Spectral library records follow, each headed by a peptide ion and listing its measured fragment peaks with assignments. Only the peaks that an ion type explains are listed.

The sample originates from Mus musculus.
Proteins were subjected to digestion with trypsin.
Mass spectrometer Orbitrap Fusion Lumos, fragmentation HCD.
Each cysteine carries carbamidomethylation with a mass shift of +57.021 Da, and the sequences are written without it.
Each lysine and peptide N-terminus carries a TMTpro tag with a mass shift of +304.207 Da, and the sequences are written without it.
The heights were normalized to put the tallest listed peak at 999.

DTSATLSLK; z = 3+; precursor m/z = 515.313
173.129 97 int(LS-CO)
201.124 31 int(LS)
305.215 80 tag ion
420.242 73 b1
451.321 999 y1
521.289 51 b2
564.405 274 y2
590.312 69 b3-H2O
608.322 143 b3
651.365 36 a4
651.436 206 y3
679.353 171 b4
762.397 163 b5-H2O
780.408 163 b5
962.514 46 b7-H2O
Posterior probability: 99%

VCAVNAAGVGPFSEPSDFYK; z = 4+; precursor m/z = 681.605
120.081 321 imm(F)
136.076 221 imm(Y)
155.082 133 int(GP)
186.087 69 int(NA)
214.119 98 int(VN)
217.134 191 int(PF-CO)
235.108 66 int(FS)
245.129 104 int(PF)
282.109 113 int(PSD-H2O)
300.119 264 int(PSD)
302.150 84 int(GPF)
305.215 82 tag ion
314.150 120 int(PFS-H2O)
332.161 77 int(PFS)
389.183 58 int(GPFS)
404.283 236 b1
447.189 58 int(PSDF)
451.320 999 y1
461.204 73 int(PFSE)
530.786 176 y6^2+
564.315 243 b2
607.357 74 a3
614.384 786 y2
635.352 889 b3
734.420 539 b4
761.453 270 y3
848.463 226 b5
876.480 137 y4
919.500 175 b6
963.512 141 y5
990.538 156 b7
1047.560 283 b8
1060.565 536 y6
1146.629 147 b9
1203.651 103 b10
Posterior probability: 99%

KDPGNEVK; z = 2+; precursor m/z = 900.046
305.214 123 tag ion
451.323 246 y1
550.389 94 y2
679.431 58 y3
709.526 56 a1
737.517 170 b1
852.545 999 b2
947.549 890 y6
1062.579 76 y7
1120.660 77 b5
1249.707 102 b6
1348.775 58 b7
Posterior probability: 99%

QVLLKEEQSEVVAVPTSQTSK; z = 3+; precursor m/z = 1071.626
171.113 44 int(VA)
305.215 107 tag ion
385.207 26 int(VPTS)
405.279 46 a1
414.199 44 int(PTSQ)
433.273 239 b1
451.320 223 y1
504.346 45 a2
526.799 57 y7^2+
532.342 173 b2
538.353 248 y2
595.909 94 b5^2+
639.400 265 y3
645.428 146 b3
660.431 86 b6^2+
724.955 157 b7^2+
750.434 47 y4-NH3
758.510 112 b4
767.462 77 y4
788.982 146 b8^2+
823.500 49 b9-H2O^2+
832.496 95 b9^2+
854.495 150 y5
888.015 105 b10-H2O^2+
897.019 670 b10^2+
938.048 39 b11-NH3^2+
946.555 457 b11^2+
955.539 56 y6
987.581 44 b12-NH3^2+
996.086 378 b12^2+
1023.097 38 b13-NH3^2+
1031.600 194 b13^2+
1032.106 367 b13^2+ isotope
1034.584 46 y7-H2O
1052.591 999 y7
1081.140 47 b14^2+
1151.663 158 y8
1222.697 77 y9
1223.693 79 y9 isotope
Posterior probability: 99%

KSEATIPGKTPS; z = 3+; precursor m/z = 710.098
203.102 165 y2
305.214 339 tag ion
369.262 95 b1^2+
445.769 264 y6^2+
477.300 273 b3^2+
512.817 285 b4^2+
554.338 271 b5-H2O^2+
563.342 935 b5^2+
587.384 214 int(PGK)
610.878 108 b6-H2O^2+
619.885 323 b6^2+
620.385 381 b6^2+ isotope
688.434 333 int(PGKT)
890.527 999 y6
986.581 201 y7-NH3
1107.663 98 b5-H2O
1125.677 273 b5
1238.756 222 b6
Posterior probability: 99%

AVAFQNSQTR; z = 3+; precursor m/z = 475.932
101.071 83 imm(Q)
120.081 999 imm(F)
158.093 37 y1-NH3
175.119 118 y1
191.118 57 int(AF-CO)
198.088 13 int(SQ-H2O)
202.082 13 int(NS)
216.098 24 int(SQ)
219.113 17 int(AF)
243.109 15 int(QN)
259.141 51 y2-NH3
276.135 50 int(FQ)
276.167 69 y2
305.215 50 tag ion
312.131 25 int(QNS-H2O)
330.142 23 int(QNS)
348.257 86 a1
358.179 49 y6-H2O^2+
376.252 498 b1
387.199 38 y3-NH3
404.226 64 y3
447.326 77 a2
473.247 12 y4-H2O
474.230 18 y4-NH3
491.258 198 y4
518.364 65 a3
546.358 988 b3
587.291 35 y5-H2O
588.275 108 y5-NH3
605.302 442 y5
665.432 51 a4
693.427 123 b4
715.351 31 y6-H2O
716.334 247 y6-NH3
733.361 211 y6
821.487 14 b5
863.404 27 y7-NH3
880.430 45 y7
Posterior probability: 99%